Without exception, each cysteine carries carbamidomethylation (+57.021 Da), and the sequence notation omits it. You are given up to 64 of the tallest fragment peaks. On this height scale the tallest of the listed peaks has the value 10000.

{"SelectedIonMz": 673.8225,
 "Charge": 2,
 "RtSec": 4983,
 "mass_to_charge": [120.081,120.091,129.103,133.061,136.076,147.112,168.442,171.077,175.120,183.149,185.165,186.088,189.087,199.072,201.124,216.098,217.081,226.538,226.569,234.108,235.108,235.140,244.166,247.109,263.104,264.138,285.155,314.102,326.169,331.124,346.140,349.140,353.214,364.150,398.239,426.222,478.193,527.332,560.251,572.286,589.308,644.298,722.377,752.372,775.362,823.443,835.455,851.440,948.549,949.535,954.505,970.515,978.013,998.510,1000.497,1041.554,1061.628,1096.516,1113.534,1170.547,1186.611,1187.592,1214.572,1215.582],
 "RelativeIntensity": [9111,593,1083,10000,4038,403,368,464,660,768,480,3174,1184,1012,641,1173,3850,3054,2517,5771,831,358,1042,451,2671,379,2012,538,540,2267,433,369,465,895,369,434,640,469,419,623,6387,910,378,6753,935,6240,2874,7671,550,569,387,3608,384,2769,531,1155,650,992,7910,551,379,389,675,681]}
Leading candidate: RLGFDYVFDTN (99%)
Modified residues: none | Calculated mass: 1345.6303 Da | Measured neutral mass: 1345.630 Da | Cleavage: one end was not made by the enzyme
Identified fragments: 120.081 [immonium F]; 133.061 [y1]; 136.076 [immonium Y]; 216.098 [y2-H2O]; 217.081 [y2-NH3]; 234.108 [y2]; 235.108 [FD-CO internal]; 263.104 [FD internal]; 331.124 [y3-H2O]; 346.140 [FDT-H2O internal]; 364.150 [FDT internal]; 426.222 [b7 2+]; 478.193 [y4-H2O]; 572.286 [b5-NH3]; 589.308 [b5]; 752.372 [b6]; 823.443 [a7]; 851.440 [b7]; 970.515 [a8]; 998.510 [b8]; 1096.516 [b9-NH3]; 1113.534 [b9]; 1214.572 [b10]; 1215.582 [b10 isotope]

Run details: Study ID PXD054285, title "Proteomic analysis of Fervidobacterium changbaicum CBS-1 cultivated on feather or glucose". The biological source of the sample is Fervidobacterium changbaicum. The protease here was trypsin. Tandem mass spectra were obtained on Orbitrap Exploris 480.